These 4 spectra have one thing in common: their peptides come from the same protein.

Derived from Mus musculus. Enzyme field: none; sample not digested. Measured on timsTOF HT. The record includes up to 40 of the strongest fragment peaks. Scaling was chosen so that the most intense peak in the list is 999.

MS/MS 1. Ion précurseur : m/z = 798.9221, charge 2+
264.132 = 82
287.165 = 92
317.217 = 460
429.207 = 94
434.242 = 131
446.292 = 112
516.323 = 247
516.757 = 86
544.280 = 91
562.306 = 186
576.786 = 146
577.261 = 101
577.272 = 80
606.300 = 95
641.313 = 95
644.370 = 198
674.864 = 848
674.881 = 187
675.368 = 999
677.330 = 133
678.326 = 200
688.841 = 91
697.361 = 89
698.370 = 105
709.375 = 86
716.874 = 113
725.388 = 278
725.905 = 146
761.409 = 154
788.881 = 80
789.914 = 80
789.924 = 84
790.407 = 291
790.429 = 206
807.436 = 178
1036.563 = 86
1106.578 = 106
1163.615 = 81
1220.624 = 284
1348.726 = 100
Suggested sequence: FTKGGADLYQAQLKG
How sure: 99%
Other contenders: nothing close
Assignments: y3+ (317.217) | b4+ (434.242) | y5+ (516.323) | b6-H2O+ (544.280) | b6+ (562.306) | b11++ (576.786) | y6+ (644.370) | y13++ (674.864) | y13++ iso1 (675.368) | b7+ (677.330) | b13-NH3++ (688.841) | b13++ (697.361) | y14-NH3++ (716.874) | y14++ (725.388) | b14++ (761.409) | p-H2O++ (789.914) | b8+ (790.407) | y7+ (807.436) | y10+ (1106.578) | y11+ (1163.615) | y12+ (1220.624) | y13+ (1348.726)

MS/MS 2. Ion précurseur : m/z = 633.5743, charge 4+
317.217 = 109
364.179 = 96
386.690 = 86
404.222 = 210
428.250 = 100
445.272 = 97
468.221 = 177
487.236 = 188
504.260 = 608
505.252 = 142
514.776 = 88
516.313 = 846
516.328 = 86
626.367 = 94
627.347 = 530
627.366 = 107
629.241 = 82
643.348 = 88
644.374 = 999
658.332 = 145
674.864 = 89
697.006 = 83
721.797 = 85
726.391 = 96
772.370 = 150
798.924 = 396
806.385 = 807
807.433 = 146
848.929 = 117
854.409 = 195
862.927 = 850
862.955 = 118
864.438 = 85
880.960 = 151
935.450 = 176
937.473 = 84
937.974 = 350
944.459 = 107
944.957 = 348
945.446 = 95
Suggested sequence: KNFNPGNYFTKGGADLYQAQLKG
How sure: 99%
Other contenders: nothing close
Assignments: y3+ (317.217) | b7++ (386.690) | y7++ (404.222) | y4-NH3+ (428.250) | y4+ (445.272) | b8++ (468.221) | b4-NH3+ (487.236) | b4+ (504.260) | y5+ (516.313) | y6-NH3+ (627.347) | y6+ (644.374) | b6+ (658.332) | y13++ (674.864) | b7+ (772.370) | y15++ (798.924) | b15++ (806.385) | y7+ (807.433) | b16-NH3++ (854.409) | b16++ (862.927) | b8+ (935.450) | y17++ (937.473) | b17++ (944.459)

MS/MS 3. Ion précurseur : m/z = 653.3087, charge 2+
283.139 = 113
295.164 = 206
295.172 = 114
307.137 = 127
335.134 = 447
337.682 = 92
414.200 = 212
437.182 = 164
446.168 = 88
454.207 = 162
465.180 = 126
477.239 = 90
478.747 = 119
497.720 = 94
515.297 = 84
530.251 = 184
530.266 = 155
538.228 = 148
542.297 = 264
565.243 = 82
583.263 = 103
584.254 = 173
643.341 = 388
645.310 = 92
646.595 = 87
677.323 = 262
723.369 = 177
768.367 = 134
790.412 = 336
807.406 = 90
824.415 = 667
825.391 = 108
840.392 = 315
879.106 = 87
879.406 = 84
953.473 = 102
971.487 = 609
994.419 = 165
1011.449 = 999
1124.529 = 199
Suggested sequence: GNYFTKGGADLY
How sure: 99%
Other contenders: nothing close
Assignments: y2+ (295.164) | a3+ (307.137) | b3+ (335.134) | b4-NH3+ (465.180) | y9-H2O++ (477.239) | b10-NH3++ (497.720) | b5-H2O+ (565.243) | b5+ (583.263) | y7+ (723.369) | b7+ (768.367) | y8+ (824.415) | b8+ (825.391) | b9-NH3+ (879.406) | y9-H2O+ (953.473) | y9+ (971.487) | b10-NH3+ (994.419) | b10+ (1011.449) | b11+ (1124.529)

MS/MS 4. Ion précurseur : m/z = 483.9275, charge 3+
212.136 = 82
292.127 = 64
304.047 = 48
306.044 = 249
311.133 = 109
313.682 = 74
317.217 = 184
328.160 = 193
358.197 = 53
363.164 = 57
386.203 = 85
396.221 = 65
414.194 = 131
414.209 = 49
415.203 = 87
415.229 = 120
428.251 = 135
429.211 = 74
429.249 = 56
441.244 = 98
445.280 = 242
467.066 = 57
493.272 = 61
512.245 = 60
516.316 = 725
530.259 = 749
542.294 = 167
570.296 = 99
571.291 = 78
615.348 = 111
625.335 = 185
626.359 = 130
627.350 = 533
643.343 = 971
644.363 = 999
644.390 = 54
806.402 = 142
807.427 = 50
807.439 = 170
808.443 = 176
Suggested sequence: TKGGADLYQAQLKG
How sure: 99%
Other contenders: nothing close
Assignments: b2-H2O+ (212.136) | y3+ (317.217) | b5+ (415.229) | y4-NH3+ (428.251) | internal QAQL (441.244) | y4+ (445.280) | b6-H2O+ (512.245) | y5+ (516.316) | b6+ (530.259) | a7+ (615.348) | b7-H2O+ (625.335) | y6-NH3+ (627.350) | b7+ (643.343) | y6+ (644.363) | b8+ (806.402) | y7+ (807.439) | y7+ iso1 (808.443)

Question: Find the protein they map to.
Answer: Semenoclotin (Q62216).

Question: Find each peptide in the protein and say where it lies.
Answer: KNFNPGNYFTKGGADLYQAQLKG (353-375), GNYFTKGGADLY (358-369), FTKGGADLYQAQLKG (361-375), TKGGADLYQAQLKG (362-375).

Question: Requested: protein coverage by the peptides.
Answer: 23/375 residues (6%).